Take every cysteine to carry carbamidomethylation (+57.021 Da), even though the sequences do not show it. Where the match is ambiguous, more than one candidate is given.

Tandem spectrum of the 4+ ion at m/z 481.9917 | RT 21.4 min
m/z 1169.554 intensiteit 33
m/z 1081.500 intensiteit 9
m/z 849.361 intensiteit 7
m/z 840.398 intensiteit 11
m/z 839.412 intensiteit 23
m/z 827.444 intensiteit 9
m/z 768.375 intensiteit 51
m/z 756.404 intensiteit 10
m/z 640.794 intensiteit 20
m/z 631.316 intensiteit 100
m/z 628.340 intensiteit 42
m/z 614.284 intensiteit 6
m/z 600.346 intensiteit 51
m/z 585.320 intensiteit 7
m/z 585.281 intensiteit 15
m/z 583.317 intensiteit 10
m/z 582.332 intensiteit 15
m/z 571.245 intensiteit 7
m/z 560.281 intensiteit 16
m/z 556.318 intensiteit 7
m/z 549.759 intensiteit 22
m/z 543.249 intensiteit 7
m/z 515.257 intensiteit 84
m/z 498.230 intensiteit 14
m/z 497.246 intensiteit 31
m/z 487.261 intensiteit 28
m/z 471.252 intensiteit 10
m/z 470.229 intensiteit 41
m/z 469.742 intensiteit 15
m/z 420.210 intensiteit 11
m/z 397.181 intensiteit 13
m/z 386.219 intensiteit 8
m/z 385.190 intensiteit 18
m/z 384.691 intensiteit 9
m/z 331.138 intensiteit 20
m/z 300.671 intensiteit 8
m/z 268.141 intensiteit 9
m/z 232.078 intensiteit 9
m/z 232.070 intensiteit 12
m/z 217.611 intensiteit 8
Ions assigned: 560.281 y5 | 631.316 y6 +A | 768.375 y7 +H | 384.691 y7²⁺ | 839.412 y8 +A | 420.210 y8²⁺ | 469.742 y9²⁺ +V | 549.759 y10²⁺ +C | 1169.554 y11 +A | 585.281 y11²⁺ | 515.257 b4 | 628.340 b5 +L | 756.404 b6 +Q | 827.444 b7 +A | 543.249 y5-NH3 | 614.284 y6-NH3 | 1081.500 y10-NH3 | 640.794 y12-NH3²⁺ | 268.141 b2-NH3 | 397.181 b3-NH3 | 497.246 b4-H2O | 498.230 b4-NH3 | 386.219 a3 | 487.261 a4 | 600.346 a5
Candidate sequences:
#1 QRETLQACVAHAQEAGR, probability 99%
PTMs: only the fixed ones; Error: +2.3 ppm; Share of listed intensity explained: 77%; Cleavages seen: 9 of 16; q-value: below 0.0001; Observed mass: 1923.938 Da; Residues whose order the peaks leave open: Q1-T4, Q13-R17

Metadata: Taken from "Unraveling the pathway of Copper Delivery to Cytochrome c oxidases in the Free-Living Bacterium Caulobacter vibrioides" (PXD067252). Sample from Caulobacter vibrioides NA1000. The sample: strain: NA1000; material: whole cells. The digestion used trypsin. Spectra were acquired on timsTOF Pro.